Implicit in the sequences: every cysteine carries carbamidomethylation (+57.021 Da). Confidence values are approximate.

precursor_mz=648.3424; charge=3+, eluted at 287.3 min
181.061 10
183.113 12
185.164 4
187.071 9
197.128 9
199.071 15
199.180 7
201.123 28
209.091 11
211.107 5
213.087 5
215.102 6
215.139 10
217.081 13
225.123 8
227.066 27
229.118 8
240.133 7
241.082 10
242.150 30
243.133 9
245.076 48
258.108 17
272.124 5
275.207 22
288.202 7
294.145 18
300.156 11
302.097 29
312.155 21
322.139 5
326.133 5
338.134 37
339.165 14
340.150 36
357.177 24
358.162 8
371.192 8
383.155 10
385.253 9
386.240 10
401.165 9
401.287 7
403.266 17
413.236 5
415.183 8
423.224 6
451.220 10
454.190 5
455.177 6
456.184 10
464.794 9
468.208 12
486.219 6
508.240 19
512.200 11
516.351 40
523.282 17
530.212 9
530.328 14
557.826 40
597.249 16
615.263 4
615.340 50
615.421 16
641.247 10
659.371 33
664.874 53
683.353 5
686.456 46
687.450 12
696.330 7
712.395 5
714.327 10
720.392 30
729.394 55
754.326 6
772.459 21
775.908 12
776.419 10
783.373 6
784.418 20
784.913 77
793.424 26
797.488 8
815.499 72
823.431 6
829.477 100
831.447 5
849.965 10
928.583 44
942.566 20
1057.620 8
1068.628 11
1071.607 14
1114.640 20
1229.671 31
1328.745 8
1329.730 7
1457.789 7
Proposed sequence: EDLQEVDGEIEAVLQKK
Confidence: very high, 99%
PTMs: none; Elemental formula: C83H139N21O32; Theoretical neutral mass: 1941.9895 Da; Precursor error: +8.2 ppm; Intensity explained: 65%; From protein: Nuclear valosin-containing protein-like (NVL, O15381); Protein positions: 233-249; Measured neutral mass: 1942.005 Da; Residues whose order the peaks leave open: E1-D2
Ion assignments:
187.071 int. GE
201.123 int. DL-CO
215.102 int. VD
215.139 int. EI-CO
217.081 a2
225.123 int. EI-H2O
227.066 b2-H2O
229.118 int. DL
242.150 int. LQ
243.133 int. EI
245.076 b2
258.108 int. QE
272.124 int. VDG
275.207 y2
300.156 int. GEI
302.097 int. DGE
340.150 b3-H2O
357.177 int. DLQ
358.162 b3
371.192 int. LQE
385.253 y3-H2O
386.240 y3-NH3
401.165 int. EVDG
403.266 y3
413.236 int. IEAV
415.183 int. DGEI
464.794 y8^2
468.208 b4-H2O
486.219 b4
516.351 y4
557.826 y10^2
597.249 b5-H2O
615.263 b5
615.340 y11^2
615.421 y5
664.874 y12^2
686.456 y6
714.327 b6
720.392 y13-H2O^2
729.394 y13^2
784.418 y14-H2O^2
784.913 y14-NH3^2
793.424 y14^2
797.488 y7-H2O
815.499 y7
849.965 y15^2
928.583 y8
1057.620 y9
1114.640 y10
1229.671 y11
1328.745 y12
1457.789 y13

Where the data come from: The material is from Homo sapiens. Enzymatic digestion was performed using trypsin. Fragmentation used: HCD.